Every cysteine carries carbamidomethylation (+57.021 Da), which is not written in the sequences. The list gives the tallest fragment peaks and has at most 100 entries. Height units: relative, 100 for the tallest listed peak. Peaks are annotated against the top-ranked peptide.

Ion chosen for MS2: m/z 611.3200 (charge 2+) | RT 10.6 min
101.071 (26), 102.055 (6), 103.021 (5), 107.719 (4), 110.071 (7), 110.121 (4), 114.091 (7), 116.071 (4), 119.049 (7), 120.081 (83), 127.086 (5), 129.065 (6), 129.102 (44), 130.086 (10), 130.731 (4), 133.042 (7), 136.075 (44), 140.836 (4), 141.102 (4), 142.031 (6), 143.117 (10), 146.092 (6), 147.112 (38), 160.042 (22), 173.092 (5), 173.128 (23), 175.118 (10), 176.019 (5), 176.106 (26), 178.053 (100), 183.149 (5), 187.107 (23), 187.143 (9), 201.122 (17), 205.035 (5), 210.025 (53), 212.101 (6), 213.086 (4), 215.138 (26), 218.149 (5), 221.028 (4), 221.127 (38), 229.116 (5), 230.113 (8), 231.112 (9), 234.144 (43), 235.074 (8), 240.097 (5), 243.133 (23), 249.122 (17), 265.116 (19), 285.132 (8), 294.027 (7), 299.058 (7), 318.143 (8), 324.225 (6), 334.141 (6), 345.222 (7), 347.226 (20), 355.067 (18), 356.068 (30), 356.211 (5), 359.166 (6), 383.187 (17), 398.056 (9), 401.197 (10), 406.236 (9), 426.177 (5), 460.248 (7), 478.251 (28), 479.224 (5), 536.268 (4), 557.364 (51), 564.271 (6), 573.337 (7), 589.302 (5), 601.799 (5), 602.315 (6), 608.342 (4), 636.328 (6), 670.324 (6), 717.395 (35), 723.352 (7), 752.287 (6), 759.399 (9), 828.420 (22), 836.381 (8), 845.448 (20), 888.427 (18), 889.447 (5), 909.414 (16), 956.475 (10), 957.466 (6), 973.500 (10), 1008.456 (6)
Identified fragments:
147.112	y1
234.144	y2
347.226	y3
557.364	y5
717.395	y6
845.448	y7
973.500	y8
249.122	b2
129.102	y1-H2O
130.086	y1-NH3
828.420	y7-NH3
956.475	y8-NH3
478.251	y8-H2O^2
231.112	b2-H2O
359.166	b3-H2O
221.127	a2
602.315	prec-H2O^2
324.225	int. PLL
101.071	Q immonium
120.081	F immonium
133.042	C(cam) immonium
ID: FTQQCPLLSK
Probability correct: 0.99
Lower-ranked matches: none in contention
PTMs: only the fixed ones | Chemical formula: C54H88N14O16S | Calculated monoisotopic mass: 1220.6223 Da | Explained intensity: 39% | Cleavages seen: 7 of 9 | Protein match: Nck-associated protein 1 homolog (napA, Q869Q3) | Protein's organism: Dictyostelium discoideum | Residues the ladder does not order: F1-T2, P6-L7

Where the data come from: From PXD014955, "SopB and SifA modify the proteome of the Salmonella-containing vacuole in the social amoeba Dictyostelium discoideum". The study's record names Dictyostelium discoideum and Salmonella enterica subsp. enterica serovar Typhimurium str. 14028S. The sample: fraction: gel slice 1. Proteins were cut into peptides with trypsin. Fragment spectra were generated by HCD and measured on Q Exactive.